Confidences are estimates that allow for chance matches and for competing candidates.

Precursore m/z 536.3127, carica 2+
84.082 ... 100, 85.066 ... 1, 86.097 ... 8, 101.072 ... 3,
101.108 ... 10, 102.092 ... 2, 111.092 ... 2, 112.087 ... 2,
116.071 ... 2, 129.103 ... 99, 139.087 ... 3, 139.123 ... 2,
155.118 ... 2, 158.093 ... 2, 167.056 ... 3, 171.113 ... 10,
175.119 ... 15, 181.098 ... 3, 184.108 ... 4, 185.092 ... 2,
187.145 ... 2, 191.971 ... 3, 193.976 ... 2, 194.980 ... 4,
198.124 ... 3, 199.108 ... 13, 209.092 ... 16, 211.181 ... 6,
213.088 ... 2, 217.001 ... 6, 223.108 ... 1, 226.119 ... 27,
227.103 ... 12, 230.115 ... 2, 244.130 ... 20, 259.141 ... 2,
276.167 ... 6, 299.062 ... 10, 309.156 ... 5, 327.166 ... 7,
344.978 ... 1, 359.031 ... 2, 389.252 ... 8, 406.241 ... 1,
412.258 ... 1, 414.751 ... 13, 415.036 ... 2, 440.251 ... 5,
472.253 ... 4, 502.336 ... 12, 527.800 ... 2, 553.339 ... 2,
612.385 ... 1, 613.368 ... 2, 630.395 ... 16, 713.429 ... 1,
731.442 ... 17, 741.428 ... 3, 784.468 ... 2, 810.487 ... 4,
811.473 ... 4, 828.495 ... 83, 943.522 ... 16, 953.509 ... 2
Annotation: 84.082 = Imm-K-NH3, 86.097 = Imm-L/I, 101.072 = Imm-Q, 101.108 = a1, 112.087 = Imm-R-NH3, 158.093 = y1-NH3, 171.113 = internal-PT-CO, 175.119 = y1, 181.098 = internal-PT-H2O, 185.092 = internal-DP-CO, 199.108 = internal-PT, 213.088 = internal-DP, 226.119 = b2-H2O, 227.103 = b2-NH3, 230.115 = internal-TQ, 244.130 = b2, 259.141 = y2-NH3, 276.167 = y2, 309.156 = internal-PTQ-H2O, 327.166 = internal-PTQ, 389.252 = y3, 406.241 = y7-NH3++, 414.751 = y7++, 440.251 = b8-H2O++, 502.336 = y4, 527.800 = p-NH3++, 553.339 = internal-PTQLL, 612.385 = y5-H2O, 613.368 = y5-NH3, 630.395 = y5, 713.429 = y6-H2O, 731.442 = y6, 810.487 = y7-H2O, 811.473 = y7-NH3, 828.495 = y7, 943.522 = y8
Putative peptide: KDPTQLLTR (99%)
Formula: C46H82N14O15 | Monoisotopic mass: 1070.6084 Da | Error: +2.3 ppm | Protein's organism: Nitrospira moscoviensis | Observed mass: 1070.611 Da | Residues the ladder does not order: none

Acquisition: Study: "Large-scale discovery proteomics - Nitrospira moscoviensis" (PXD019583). Organism(s): Nitrospira moscoviensis. Conditions of this sample: strain: M-1; genome: NZ_CP011801.1; material: cells; medium: NOB mineral salts medium with nitrite; setting: membrane bioreactor, steady state; extract: membrane protein fraction (DDM solubilised). The protease here was trypsin. Instrument: Q Exactive.